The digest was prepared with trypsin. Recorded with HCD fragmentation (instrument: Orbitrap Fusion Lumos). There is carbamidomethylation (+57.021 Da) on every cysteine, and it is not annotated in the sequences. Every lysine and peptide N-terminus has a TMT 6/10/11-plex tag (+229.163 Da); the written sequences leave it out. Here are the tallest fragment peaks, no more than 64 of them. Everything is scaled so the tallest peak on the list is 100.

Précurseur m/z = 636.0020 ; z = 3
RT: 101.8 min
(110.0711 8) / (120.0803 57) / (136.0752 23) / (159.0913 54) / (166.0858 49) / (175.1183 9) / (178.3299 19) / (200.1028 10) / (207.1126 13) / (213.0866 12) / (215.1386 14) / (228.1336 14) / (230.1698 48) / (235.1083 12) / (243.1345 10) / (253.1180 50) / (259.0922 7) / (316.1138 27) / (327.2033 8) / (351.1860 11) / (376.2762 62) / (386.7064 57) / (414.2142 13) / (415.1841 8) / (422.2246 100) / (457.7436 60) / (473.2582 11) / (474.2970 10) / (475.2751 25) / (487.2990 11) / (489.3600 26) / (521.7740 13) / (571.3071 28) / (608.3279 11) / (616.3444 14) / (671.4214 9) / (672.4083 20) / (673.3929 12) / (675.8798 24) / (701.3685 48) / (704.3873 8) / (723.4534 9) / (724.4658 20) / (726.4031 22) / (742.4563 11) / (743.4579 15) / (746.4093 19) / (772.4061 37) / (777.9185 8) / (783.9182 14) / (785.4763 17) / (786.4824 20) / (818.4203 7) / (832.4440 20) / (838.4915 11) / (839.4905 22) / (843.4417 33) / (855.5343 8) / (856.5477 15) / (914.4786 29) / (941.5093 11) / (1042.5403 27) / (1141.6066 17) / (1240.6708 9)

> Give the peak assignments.
- imm. F, 120.0803
- imm. W, 159.0913
- y1, 166.0858
- whole tag, 230.1698
- y2-18, 235.1083
- y2, 253.1180
- int. QVV, 327.2033
- int. VQW, 414.2142
- int. STPE, 415.1841
- b3, 475.2751
- b5, 701.3685
- b6, 772.4061
- b7, 843.4417
- b8, 914.4786
- b9, 1042.5403
- b10, 1141.6066
- b11, 1240.6708

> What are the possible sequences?
- GSTPEAAAQVVQWVSF | 99%